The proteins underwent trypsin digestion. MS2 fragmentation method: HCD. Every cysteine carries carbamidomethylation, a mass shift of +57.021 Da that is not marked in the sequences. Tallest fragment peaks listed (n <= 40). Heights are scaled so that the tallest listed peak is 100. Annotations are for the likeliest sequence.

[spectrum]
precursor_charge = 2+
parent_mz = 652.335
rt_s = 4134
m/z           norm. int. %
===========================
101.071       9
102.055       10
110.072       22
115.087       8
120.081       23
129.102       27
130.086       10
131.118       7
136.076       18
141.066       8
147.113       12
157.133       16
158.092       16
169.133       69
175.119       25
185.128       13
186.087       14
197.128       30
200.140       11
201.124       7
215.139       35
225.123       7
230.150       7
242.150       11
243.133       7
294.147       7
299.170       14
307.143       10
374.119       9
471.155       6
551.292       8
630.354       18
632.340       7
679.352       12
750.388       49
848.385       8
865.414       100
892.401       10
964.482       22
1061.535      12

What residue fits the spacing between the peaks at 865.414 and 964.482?
Delta = 99.068; match: valine (V) (residue mass 99.068).

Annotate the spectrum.
immonium Q at 101.071, a1 at 102.055, immonium Y at 136.076, y1-NH3 at 158.092, internal PV-CO at 169.133, y1 at 175.119, internal PV at 197.128, a2 at 215.139, b2-H2O at 225.123, b2 at 243.133, y4 at 551.292, y5 at 679.352, y6 at 750.388, y7-NH3 at 848.385, y7 at 865.414, y8 at 964.482, y9 at 1061.535

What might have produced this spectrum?
ELPVN[Deamidated]AQNYVR
Reliability: 0.99
Close rivals: nothing close

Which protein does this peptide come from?
Adenylosuccinate synthetase isozyme 2 (ADSS2, P30520), residues 420 to 430.

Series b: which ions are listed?
b2.